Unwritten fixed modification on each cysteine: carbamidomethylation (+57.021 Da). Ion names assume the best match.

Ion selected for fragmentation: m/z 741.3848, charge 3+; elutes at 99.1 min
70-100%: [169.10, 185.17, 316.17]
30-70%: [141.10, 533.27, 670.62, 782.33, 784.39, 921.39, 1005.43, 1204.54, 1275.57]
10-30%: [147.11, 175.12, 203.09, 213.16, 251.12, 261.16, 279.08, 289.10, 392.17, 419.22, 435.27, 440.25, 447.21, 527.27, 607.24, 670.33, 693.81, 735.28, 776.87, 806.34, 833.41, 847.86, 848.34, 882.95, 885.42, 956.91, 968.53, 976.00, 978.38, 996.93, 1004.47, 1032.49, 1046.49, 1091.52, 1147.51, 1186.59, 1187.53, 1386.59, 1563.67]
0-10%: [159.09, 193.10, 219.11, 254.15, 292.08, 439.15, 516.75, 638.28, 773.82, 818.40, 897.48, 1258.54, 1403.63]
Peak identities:
175.12,y1
527.27,y5
897.48,y9
968.53,y10
1186.59,y12
776.87,y16²⁺
833.41,y17²⁺
882.95,y18²⁺
976.00,y20²⁺
254.15,b3-H2O
440.25,b5-H2O
Likeliest peptide: GTISVVLGGDHSMAIGSISGHAR, highly likely
Modifications: none; Error: +2.3 ppm; Explained intensity: 11%; Bond coverage: 9 of 22; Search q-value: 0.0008; Organism: Rattus norvegicus

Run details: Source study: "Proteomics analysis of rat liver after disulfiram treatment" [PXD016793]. Source species: Rattus norvegicus. Conditions of this sample: strain: Sprague-Dawley; material: liver; treatment: disulfiram; dose: 100 mg/kg body weight; medium: standard diet; time: 12 weeks. For digestion, trypsin was used. Measured on Q Exactive (HCD).